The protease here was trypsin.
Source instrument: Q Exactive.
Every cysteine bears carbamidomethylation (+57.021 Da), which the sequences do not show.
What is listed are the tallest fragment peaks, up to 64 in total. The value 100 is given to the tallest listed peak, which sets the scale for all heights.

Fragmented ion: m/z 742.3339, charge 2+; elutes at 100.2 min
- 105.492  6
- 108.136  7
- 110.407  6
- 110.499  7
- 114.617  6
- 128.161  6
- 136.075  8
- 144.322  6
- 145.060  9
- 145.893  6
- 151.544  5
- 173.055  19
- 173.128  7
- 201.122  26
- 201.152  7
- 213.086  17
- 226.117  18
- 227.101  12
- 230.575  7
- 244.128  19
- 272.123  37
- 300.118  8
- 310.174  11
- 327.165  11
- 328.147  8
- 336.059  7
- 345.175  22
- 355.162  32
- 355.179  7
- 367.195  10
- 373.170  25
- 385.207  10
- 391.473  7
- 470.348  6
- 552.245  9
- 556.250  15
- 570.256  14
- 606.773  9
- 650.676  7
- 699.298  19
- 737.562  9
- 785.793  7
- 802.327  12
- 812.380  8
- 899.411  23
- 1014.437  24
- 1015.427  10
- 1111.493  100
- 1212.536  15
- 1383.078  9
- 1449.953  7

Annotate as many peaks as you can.
310.17 -> y2 +YK; 570.26 -> y4 +EM; 699.30 -> y5 +E; 812.38 -> y6 +I; 899.41 -> y7 +S; 1014.44 -> y8 +D; 1111.49 -> y9 +P; 556.25 -> y9++; 1212.54 -> y10 +T; 606.77 -> y10++; 173.06 -> b2 +N[Deamidated]G; 272.12 -> b3 +V; 373.17 -> b4 +T; 552.25 -> y4-H2O; 355.16 -> b4-H2O; 145.06 -> a2; 244.13 -> a3; 345.18 -> a4; 173.13 -> VT-CO internal; 201.12 -> VT internal; 213.09 -> PD internal; 300.12 -> PDS internal; 136.08 -> Y immonium

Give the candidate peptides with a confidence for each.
{"N[Deamidated]GVTPDSIEEMYK": "firm"}

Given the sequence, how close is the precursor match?
Against the calculated m/z of 742.3347, the error is -1.1 ppm.

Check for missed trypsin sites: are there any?
There are none.